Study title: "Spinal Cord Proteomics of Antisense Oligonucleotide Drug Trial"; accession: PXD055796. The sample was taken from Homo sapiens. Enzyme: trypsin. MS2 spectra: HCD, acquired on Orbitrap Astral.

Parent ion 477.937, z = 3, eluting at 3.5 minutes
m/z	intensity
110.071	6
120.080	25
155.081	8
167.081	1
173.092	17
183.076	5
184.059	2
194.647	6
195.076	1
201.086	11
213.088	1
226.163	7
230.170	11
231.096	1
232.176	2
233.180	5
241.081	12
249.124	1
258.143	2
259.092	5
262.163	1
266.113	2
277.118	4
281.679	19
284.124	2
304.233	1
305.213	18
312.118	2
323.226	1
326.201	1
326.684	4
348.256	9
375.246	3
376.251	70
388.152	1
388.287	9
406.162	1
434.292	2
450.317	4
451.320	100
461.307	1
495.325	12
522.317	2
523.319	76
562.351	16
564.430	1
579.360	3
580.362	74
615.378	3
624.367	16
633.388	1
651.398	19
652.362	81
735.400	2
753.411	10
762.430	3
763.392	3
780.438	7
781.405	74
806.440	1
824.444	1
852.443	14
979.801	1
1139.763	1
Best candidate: [TMTpro]-AFEEAEK[TMTpro] - 99%
Modifications: a TMTpro tag on the N-terminus and a TMTpro tag on K7 | Molecular formula: C52[13C]14H104N10[15N]4O20 | Monoisotopic mass: 1430.7902 Da | Bond coverage: 6 of 6 | Organism: Homo sapiens | Stretches of unproven order: none
Identified fragments: 451.320 y1; 226.163 y1(2+); 580.362 y2; 651.398 y3; 326.201 y3(2+); 780.438 y4; 376.251 b1; 523.319 b2; 652.362 b3; 781.405 b4; 852.443 b5; 434.292 y1-NH3; 562.351 y2-H2O; 281.679 y2-H2O(2+); 633.388 y3-H2O; 762.430 y4-H2O; 763.392 b4-H2O; 348.256 a1; 495.325 a2; 624.367 a3; 753.411 a4; 824.444 a5; 173.092 int EA-CO; 183.076 int EA-H2O; 201.086 int EA; 231.096 int EE-CO; 241.081 int EE-H2O; 249.124 int FE-CO; 259.092 int EE; 277.118 int FE; 388.152 int FEE-H2O; 406.162 int FEE; 120.080 immonium F; 305.213 whole tag